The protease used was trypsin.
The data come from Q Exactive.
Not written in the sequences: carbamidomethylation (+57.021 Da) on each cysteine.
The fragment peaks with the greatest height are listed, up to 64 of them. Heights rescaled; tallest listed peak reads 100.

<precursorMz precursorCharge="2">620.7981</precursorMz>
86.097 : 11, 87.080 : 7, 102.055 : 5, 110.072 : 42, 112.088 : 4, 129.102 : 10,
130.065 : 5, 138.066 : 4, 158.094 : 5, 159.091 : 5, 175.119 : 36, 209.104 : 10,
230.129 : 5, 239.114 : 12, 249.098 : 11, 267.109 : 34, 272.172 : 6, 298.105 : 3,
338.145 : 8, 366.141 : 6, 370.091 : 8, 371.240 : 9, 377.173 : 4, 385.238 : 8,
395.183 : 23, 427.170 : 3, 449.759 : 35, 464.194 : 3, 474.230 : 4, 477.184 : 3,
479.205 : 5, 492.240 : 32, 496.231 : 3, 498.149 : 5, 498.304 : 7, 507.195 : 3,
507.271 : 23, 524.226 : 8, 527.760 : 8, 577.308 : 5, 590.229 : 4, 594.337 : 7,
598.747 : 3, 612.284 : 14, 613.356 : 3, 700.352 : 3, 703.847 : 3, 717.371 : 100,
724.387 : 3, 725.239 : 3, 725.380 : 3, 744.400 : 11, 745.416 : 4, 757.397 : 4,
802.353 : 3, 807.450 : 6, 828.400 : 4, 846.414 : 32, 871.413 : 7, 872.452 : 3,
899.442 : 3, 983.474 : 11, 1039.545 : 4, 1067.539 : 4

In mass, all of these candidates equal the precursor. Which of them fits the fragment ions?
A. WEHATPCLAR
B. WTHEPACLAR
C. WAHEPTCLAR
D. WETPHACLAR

WAHEPTCLAR, candidate C.

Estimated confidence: 99%
Peaks accounted for: 717.371 [y6], 110.072 [imm H], 175.119 [y1], 267.109 [internal-HE], 492.240 [y8^2], 846.414 [y7], 395.183 [b3], 612.284 [prec-NH3^2], 239.114 [internal-HE-CO], 86.097 [imm L/I], 983.474 [y8], 249.098 [internal-HE-H2O], 209.104 [internal-AH], 524.226 [b4], 527.760 [y9^2], 338.145 [internal-AHE], 159.091 [imm W], 158.094 [y1-NH3], 230.129 [a2], 102.055 [imm E], 377.173 [b3-H2O], 112.088 [imm R-NH3], 828.400 [y7-H2O], 496.231 [a4]